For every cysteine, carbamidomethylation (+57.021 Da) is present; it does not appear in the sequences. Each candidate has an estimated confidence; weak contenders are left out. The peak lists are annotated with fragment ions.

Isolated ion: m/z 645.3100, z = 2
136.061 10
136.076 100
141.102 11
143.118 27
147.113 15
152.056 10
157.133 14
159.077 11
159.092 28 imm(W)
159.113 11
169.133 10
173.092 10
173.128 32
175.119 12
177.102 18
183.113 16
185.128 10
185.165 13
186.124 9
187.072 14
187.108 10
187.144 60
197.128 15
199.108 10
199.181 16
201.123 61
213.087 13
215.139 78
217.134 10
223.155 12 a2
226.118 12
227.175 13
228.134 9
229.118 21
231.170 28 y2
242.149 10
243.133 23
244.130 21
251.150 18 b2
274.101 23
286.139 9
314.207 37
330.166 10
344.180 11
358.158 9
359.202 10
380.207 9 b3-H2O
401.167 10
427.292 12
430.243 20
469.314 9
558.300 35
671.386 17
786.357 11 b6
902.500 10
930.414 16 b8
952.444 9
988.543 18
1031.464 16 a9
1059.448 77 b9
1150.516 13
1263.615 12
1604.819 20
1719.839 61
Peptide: HIFWSDSGELV - tentative

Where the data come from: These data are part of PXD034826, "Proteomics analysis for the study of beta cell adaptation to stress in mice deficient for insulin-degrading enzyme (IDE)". The origin of the sample is Mus musculus. Experimental condition: strain: NOD; material: pancreatic islets. Peptides were generated by digestion with trypsin. For these measurements the instrument was timsTOF. Fragments with a clear isotope pattern were recalculated as singly charged ions.